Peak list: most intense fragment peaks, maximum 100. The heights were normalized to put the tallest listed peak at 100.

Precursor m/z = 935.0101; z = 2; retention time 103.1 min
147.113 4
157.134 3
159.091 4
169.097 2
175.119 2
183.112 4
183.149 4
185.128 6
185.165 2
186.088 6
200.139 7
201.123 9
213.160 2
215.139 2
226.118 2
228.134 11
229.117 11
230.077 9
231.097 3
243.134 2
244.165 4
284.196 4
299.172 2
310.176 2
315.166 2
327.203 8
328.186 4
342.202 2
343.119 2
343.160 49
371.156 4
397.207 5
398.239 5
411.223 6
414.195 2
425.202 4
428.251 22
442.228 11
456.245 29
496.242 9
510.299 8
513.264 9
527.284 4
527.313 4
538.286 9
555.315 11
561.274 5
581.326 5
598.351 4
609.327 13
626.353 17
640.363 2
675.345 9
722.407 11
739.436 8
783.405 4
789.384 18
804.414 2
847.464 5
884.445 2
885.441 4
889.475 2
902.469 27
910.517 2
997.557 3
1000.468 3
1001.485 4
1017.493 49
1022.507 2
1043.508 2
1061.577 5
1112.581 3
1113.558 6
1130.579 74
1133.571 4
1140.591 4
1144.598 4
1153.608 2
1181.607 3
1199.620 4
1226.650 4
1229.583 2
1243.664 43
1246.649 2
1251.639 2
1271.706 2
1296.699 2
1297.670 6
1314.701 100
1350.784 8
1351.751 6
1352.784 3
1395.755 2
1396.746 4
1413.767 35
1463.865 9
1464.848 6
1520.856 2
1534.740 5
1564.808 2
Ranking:
  LDNLVAILDINRLGQSD 99%
Formula: C80H137N23O28 | Intensity explained: 77% | Backbone bonds with an ion: 12 of 16 | From protein: Transketolase (TKT, P29401) | Residues: 175-191 | Residues the ladder does not order: L1-D2, G14-D17
Assigned peaks: 1314.70 y12; 1130.58 y10; 1017.49 y9; 343.16 b3; 1243.66 y11; 1413.77 y13; 456.25 b4; 902.47 y8; 428.25 a4; 789.38 y7; 626.35 b6; 609.33 b6-NH3; 722.41 b7-NH3; 229.12 b2; 228.13 int NL; 555.32 b5; 442.23 int DNLV; 675.35 y6; 538.29 b5-NH3; 230.08 int DN; 201.12 a2; 1463.87 b13; 1350.78 b12; 739.44 b7; 327.20 int NLV; 200.14 int NL-CO; 186.09 int GQ; 1113.56 y10-NH3; 185.13 int AI; 1297.67 y12-NH3; 398.24 int NLVA; 284.20 int LVA; 1396.75 y13-NH3; 1226.65 y11-NH3; 885.44 y8-NH3; 157.13 int AI-CO; 1000.47 y9-NH3; 1112.58 y10-H2O; 213.16 int LV; 342.20 int ILD; 315.17 a3; 1395.76 y13-H2O; 185.17 int LV-CO; 1296.70 y12-H2O; 299.17 int LGQ

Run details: The sample comes from Homo sapiens. Experimental condition: strain: NB4; material: cells; medium: RPMI-1640; method: label-free nanoLC-MS/MS, Q Exactive, Top10 HCD. MS/MS fragmentation: HCD.